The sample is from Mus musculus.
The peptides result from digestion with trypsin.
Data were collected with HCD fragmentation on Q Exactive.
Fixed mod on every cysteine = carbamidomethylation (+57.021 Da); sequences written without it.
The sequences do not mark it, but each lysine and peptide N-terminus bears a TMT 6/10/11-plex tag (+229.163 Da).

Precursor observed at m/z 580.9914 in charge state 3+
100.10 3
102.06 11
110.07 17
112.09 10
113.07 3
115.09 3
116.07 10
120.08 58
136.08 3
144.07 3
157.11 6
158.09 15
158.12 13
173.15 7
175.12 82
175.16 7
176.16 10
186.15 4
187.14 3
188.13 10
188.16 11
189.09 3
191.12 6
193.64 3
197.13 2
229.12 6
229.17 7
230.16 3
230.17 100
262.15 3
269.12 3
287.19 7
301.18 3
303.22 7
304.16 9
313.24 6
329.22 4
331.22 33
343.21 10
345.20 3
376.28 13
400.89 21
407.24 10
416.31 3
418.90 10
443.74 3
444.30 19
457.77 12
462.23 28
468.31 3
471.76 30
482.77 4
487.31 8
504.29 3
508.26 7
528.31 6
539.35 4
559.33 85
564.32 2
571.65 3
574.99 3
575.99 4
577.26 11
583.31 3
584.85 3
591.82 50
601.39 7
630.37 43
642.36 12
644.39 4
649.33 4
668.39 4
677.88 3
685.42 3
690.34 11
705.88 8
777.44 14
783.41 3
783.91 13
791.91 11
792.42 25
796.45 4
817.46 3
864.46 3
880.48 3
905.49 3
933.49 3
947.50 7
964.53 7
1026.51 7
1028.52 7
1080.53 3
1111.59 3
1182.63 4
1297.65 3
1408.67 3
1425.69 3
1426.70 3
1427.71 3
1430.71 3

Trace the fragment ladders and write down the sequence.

The precursor m/z of 580.9914 at charge 3+ translates to a neutral mass of 1739.952 Da.

y ions: C-terminus first, starting mass water plus a proton (19.018):
y1 175.12: +156.10 = R
y2 304.16: +129.04 = E
y? 964.53: +660.37 = a gap of unknown composition
y? 1111.59: +147.06 = F
y? 1182.63: +71.04 = A
y? 1297.65: +115.02 = D
Step from the final y ion to the whole peptide (MH+): 443.31 = a mass that would fit L/I + T, after taking off the terminal +229.16

The b ladder begins at 1.007 (a proton) and is read from the N-terminus:
b1 331.22: +330.21 = T with the terminal +229.16
b2 444.30: +113.08 = L/I
b3 559.33: +115.03 = D
b4 630.37: +71.04 = A
b5 777.44: +147.07 = F
b6 864.46: +87.02 = S
b8 1080.53: +216.07 = a mass that would fit D + T, or E + S
The last b ion falls 642.42 short of MH+ minus water, which corresponds to a gap of unknown composition

Given the precursor mass, the b ion at 1080.53 and the y ion at 304.16 break bonds that are 357.28 apart: K(+229.16)

Result: TLDAFS[216.07 Da]KER, incomplete where a mass is shown. Read L as L or I.

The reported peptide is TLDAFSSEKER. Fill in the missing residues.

- SE: calculated 216.075, observed 216.07
The whole peptide comes to 1739.946 Da, against 1739.952 measured.

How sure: firm
Matched peaks: 102.06: imm(E), 112.09: imm(R-NH3), 120.08: imm(F), 157.11: y1-H2O+, 158.09: y1-NH3+, 175.12: y1+, 229.12: int LD, 230.17: intact tag, 303.22: a1+, 304.16: y2+, 331.22: b1+, 416.31: a2+, 444.30: b2+, 482.77: y6++, 487.31: int EK, 559.33: b3+, 574.99: prec-H2O+++, 591.82: y8++, 630.37: b4+, 644.39: y3-NH3+, 649.33: y9++, 705.88: y10++, 777.44: b5+, 864.46: b6+, 933.49: b7-H2O+, 947.50: y6-NH3+, 964.53: y6+, 1080.53: b8+, 1111.59: y7+, 1182.63: y8+, 1297.65: y9+